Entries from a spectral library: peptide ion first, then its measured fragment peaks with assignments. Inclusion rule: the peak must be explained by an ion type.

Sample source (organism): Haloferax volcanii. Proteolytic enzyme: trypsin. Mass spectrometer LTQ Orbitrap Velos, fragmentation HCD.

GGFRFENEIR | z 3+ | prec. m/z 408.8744
102.05	14% <imm(E)>
112.09	8% <imm(R-NH3)>
115.05	13% <b2>
120.08	100% <imm(F)>
157.11	3% <y1-H2O>
158.09	12% <y1-NH3>
175.12	58% <y1>
244.09	6% <EN internal>
249.12	4% <FE-CO internal>
271.18	8% <y2-NH3>
277.12	7% <FE internal>
288.20	54% <y2>
304.18	10% <FR internal>
361.20	13% <GFR internal>
390.23	3% <a4>
399.24	10% <y3-H2O>
417.25	18% <y3>
418.22	14% <b4>
473.74	10% <y7-NH3^2+>
482.25	5% <y7^2+>
514.26	8% <y4-NH3>
531.29	21% <y4>
537.29	7% <a5>
547.27	10% <b5-H2O>
555.79	12% <y8^2+>
565.29	3% <b5>
575.78	3% <y9-NH3^2+>
580.28	3% <FRFE internal>
584.29	3% <y9^2+>
642.32	5% <y5-H2O>
643.31	5% <y5-NH3>
660.33	8% <y5>
666.34	11% <a6>
694.33	13% <b6>
790.37	4% <b7-H2O>
807.40	8% <y6>
946.47	3% <y7-NH3>
Certainty: 99%

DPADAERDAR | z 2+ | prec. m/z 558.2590
175.12	20% <y1>
185.09	11% <a2>
213.09	6% <b2>
246.16	100% <y2>
284.12	12% <b3>
359.19	35% <y6^2+>
472.22	7% <DAER internal>
500.74	77% <y9^2+>
700.34	7% <y6-NH3>
755.33	44% <b7>
815.36	14% <y7-NH3>
870.36	11% <b8>
886.40	18% <y8-NH3>
Certainty: 99%

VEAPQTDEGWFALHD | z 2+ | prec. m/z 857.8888
101.07	13% <imm(Q)>
102.05	4% <imm(E)>
110.07	66% <imm(H)>
120.08	9% <imm(F)>
141.10	8% <AP-CO internal>
159.09	9% <imm(W)>
169.10	10% <AP internal>
198.12	18% <PQ-CO internal>
201.09	3% <EA internal>
201.12	42% <a2>
226.12	51% <PQ internal>
229.12	74% <b2>
244.11	4% <GW internal>
245.08	3% <DE internal>
251.15	10% <LH internal>
253.09	10% <y2-H2O>
271.10	100% <y2>
297.16	3% <APQ internal>
300.16	6% <b3>
309.15	5% <PQT-H2O internal>
322.19	4% <ALH internal>
327.17	12% <PQT internal>
384.19	23% <y3>
391.18	5% <GWF internal>
442.19	17% <PQTD internal>
455.23	19% <y4>
571.23	7% <PQTDE internal>
602.29	21% <y5>
699.30	5% <y12-H2O^2+>
708.32	5% <y12^2+>
845.39	10% <y7>
956.42	3% <y8-H2O>
974.43	8% <y8>
1089.46	7% <y9>
1190.51	16% <y10>
1301.55	11% <y11-NH3>
Certainty: 99%

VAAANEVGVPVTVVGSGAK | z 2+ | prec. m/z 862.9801
129.10	9% <y1-H2O>
143.08	7% <AA internal>
143.12	18% <a2>
147.11	8% <y1>
169.13	18% <VP-CO internal>
171.11	59% <b2>
186.09	11% <AN internal>
197.13	22% <VP internal>
201.12	5% <y2-NH3>
226.08	5% <NE-H2O internal>
242.15	48% <b3>
244.09	22% <NE internal>
254.15	5% <GVP internal>
257.13	14% <AAN internal>
275.17	7% <y3>
280.17	19% <PVT-H2O internal>
285.19	8% <a4>
298.18	31% <PVT internal>
313.19	7% <b4>
315.13	17% <ANE internal>
328.16	6% <AAAN internal>
343.16	17% <NEV internal>
353.22	7% <VGVP internal>
362.20	12% <y4>
386.17	13% <AANE internal>
397.24	33% <VPVT internal>
410.21	20% <b5-NH3>
414.20	8% <ANEV internal>
419.22	53% <y5>
496.31	16% <PVTVV internal>
518.29	47% <y6>
539.24	13% <b6-NH3>
556.27	11% <b6>
617.36	19% <y7>
718.41	22% <y8>
896.52	6% <y10-H2O>
914.53	100% <y10>
1013.60	9% <y11>
1070.62	34% <y12>
1169.69	10% <y13>
Certainty: 99%

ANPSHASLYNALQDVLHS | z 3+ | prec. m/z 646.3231
101.07	9% <imm(Q)>
110.07	89% <imm(H)>
136.08	100% <imm(Y)>
158.09	13% <a2>
169.06	18% <b2-NH3>
185.17	17% <VL-CO internal>
186.09	29% <b2>
213.16	21% <VL internal>
225.10	35% <y2-H2O>
243.11	99% <y2>
244.09	16% <QD internal>
251.15	21% <LH internal>
343.16	23% <QDV internal>
356.19	17% <y3>
357.18	14% <LQD internal>
393.19	11% <PSHA internal>
455.27	9% <y4>
456.25	9% <LQDV internal>
471.23	9% <b9^2+>
507.23	11% <b5>
570.29	16% <y5>
578.27	18% <b6>
593.31	22% <PSHASL internal>
665.30	19% <b7>
680.33	12% <y6-H2O>
681.33	20% <y6-NH3>
698.34	12% <y6>
760.37	22% <b8-H2O>
778.39	25% <b8>
941.45	37% <b9>
Certainty: 99%